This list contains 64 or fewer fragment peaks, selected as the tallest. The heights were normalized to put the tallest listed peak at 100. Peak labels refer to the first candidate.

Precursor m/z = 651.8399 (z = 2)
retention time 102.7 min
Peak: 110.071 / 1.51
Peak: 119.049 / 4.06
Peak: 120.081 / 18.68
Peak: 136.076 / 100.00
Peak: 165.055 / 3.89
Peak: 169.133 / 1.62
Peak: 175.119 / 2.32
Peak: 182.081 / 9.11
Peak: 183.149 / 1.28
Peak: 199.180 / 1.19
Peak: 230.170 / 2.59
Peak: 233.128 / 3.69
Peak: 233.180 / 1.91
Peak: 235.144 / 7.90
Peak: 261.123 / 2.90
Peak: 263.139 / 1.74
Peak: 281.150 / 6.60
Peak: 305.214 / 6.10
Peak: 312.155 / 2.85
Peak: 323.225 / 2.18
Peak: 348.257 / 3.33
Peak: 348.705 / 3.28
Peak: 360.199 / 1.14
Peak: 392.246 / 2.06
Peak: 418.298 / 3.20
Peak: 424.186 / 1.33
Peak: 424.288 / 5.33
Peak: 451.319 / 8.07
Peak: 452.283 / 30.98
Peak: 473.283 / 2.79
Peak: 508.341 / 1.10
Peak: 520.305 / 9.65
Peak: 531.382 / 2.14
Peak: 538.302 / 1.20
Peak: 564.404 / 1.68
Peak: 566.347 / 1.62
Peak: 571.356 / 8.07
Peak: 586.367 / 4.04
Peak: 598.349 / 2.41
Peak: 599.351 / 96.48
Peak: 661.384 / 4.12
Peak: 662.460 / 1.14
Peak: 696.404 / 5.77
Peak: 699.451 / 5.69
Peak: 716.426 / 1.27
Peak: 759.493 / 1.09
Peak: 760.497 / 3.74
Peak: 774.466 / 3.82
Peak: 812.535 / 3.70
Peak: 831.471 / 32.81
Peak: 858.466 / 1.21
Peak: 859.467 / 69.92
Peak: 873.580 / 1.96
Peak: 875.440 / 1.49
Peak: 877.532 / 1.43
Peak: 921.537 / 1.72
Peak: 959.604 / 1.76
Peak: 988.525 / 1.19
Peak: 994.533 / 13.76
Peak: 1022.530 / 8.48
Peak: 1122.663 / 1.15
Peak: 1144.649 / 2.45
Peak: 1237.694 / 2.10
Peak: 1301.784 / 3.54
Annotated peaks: 120.081 is imm(F) | 136.076 is imm(Y) | 182.081 is y1 | 233.128 is internal PY-CO | 261.123 is internal PY | 263.139 is y2-H2O | 281.150 is y2 | 305.214 is cleaved tag | 424.186 is internal PYY | 424.288 is a1 | 452.283 is b1 | 571.356 is a2 | 599.351 is b2 | 696.404 is b3 | 831.471 is a4 | 859.467 is b4 | 994.533 is a5 | 1022.530 is b5
Match: [+304.2071]-FFPYYVY, probability 98%
Precursor error: -0.3 ppm; Intensity explained: 77%; Backbone bonds with an ion: 6 of 6; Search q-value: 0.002; Protein: Proteasome subunit beta type-1 (Psmb1, P18421); Location: 128-134; Protein's organism: Rattus norvegicus; Precursor neutral mass: 1301.665 Da; Stretches of unproven order: none

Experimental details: Sampled organism(s): Rattus norvegicus. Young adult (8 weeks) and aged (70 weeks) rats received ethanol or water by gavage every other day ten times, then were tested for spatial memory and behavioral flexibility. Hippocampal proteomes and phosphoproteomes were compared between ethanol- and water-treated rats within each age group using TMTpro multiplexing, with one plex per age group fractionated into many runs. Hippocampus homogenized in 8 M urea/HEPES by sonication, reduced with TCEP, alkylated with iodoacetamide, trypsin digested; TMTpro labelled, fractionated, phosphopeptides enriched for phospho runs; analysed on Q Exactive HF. Experimental condition: material: hippocampus; time: aged (70 weeks old at start); tmt mix: ethanol gavage and water gavage rats; fraction: 20. enzyme=trypsin. Spectrometer: Q Exactive HF.